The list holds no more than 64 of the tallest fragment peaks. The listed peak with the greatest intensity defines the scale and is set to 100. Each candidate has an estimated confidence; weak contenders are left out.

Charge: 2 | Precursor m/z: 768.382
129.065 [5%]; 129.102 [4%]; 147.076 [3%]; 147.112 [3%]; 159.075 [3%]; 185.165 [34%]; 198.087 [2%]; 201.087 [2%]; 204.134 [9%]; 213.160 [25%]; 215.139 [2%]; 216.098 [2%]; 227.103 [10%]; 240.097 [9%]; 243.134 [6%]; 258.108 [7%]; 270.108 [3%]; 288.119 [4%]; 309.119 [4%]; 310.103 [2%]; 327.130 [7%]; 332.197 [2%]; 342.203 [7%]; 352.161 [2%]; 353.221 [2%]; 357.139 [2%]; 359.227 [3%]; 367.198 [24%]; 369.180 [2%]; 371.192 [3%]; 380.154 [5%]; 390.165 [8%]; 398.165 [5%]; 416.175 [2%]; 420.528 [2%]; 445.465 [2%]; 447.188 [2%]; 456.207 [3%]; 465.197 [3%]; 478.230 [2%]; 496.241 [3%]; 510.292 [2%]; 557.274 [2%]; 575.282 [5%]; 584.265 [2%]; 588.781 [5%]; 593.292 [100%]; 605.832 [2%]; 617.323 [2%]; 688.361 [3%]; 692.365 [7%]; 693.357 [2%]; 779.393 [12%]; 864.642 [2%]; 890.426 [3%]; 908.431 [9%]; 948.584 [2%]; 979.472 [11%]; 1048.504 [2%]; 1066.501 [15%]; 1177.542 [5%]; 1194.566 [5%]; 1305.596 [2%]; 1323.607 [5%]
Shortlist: not identified
Neutral mass: 1534.749 Da

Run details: Proteins were subjected to digestion with trypsin. For these measurements the instrument was Q Exactive and fragmentation was done by HCD.